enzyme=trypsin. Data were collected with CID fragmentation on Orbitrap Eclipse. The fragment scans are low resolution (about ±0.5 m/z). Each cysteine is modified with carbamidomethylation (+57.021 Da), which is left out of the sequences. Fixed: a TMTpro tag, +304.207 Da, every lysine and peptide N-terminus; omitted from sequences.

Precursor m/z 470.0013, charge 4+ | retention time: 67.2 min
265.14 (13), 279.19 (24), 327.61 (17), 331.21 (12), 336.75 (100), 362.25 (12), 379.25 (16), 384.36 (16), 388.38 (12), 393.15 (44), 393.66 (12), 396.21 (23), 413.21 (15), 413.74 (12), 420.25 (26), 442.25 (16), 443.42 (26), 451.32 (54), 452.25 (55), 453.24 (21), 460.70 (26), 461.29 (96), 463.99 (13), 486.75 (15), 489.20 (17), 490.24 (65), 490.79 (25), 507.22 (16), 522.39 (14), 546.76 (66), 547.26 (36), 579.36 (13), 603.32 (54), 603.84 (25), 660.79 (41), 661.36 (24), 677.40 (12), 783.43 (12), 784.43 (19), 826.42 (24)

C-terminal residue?
Arginine, i.e. R.

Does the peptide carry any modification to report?
None to report.

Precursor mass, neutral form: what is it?
That works out to 1875.976 Da: (m/z − 1.00728) × 4.

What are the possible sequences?
DHDLIGYLEADRR
Estimated confidence: high, 99%
Close rivals: nothing close

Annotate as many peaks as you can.
331.21 [y2] | 490.24 [y8^2] | 546.76 [y9^2] | 603.32 [y10^2] | 660.79 [y11^2] | 486.75 [y12^3] | 420.25 [b1] | 279.19 [b2^2] | 336.75 [b3^2] | 393.15 [b4^2]